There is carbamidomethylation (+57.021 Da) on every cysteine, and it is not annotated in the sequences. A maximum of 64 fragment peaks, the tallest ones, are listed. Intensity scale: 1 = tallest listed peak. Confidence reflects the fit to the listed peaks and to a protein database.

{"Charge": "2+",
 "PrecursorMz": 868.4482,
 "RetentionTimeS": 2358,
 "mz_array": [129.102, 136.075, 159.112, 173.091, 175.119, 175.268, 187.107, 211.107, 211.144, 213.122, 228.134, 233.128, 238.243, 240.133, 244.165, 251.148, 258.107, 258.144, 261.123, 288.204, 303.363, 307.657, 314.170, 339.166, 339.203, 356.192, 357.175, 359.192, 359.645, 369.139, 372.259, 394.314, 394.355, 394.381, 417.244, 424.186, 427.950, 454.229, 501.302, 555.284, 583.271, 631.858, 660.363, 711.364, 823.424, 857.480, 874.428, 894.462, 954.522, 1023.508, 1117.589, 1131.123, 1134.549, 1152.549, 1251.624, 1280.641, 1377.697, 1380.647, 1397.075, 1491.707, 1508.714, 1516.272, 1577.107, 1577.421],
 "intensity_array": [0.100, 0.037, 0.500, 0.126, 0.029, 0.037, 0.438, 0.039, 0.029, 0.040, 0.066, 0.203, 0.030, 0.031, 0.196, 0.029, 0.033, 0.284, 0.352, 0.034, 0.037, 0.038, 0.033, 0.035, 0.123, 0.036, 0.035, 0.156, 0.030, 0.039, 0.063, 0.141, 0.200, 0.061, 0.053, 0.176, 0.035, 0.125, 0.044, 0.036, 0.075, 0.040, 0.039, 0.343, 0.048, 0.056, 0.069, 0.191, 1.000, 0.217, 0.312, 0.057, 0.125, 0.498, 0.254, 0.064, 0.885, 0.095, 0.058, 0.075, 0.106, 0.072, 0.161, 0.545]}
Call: SVATPYYPIQDEKPK
Confidence in the match: confident
Chemical formula: C80H122N18O25 | Precursor error: -0.6 ppm | Share of listed intensity explained: 60% | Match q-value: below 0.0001 | Protein match: Arginase (Q6WVP6) | Protein positions: 4-18
Peaks accounted for: 244.165 y2 +PK; 372.259 y3 +K; 501.302 y4 +E; 954.522 y8; 1117.589 y9 +Y; 1280.641 y10 +Y; 1377.697 y11 +P; 187.107 b2 +SV; 258.144 b3 +A; 359.192 b4 +T; 129.102 y1-H2O; 240.133 b3-H2O; 159.112 a2; 173.091 internal AT; 211.144 internal PI; 233.128 internal PY-CO; 261.123 internal PY; 339.203 internal PIQ; 357.175 internal IQD; 424.186 internal PYY; 454.229 internal PIQD; 583.271 internal PIQDE; 711.364 internal PIQDEK; 136.075 imm Y
Further peaks fit a co-eluting peptide: VQQEVEEAYKDELR (2+), giving 175.119 y1; 228.134 b2; 288.204 y2; 356.192 b3; 417.244 y3; 660.363 y5; 823.424 y6; 894.462 y7; 1023.508 y8; 1152.549 y9; 1251.624 y10; 1508.714 y12

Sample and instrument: Sample organism: Schistosoma mansoni. Proteolysis was carried out with trypsin. For these measurements the instrument was Q Exactive HF.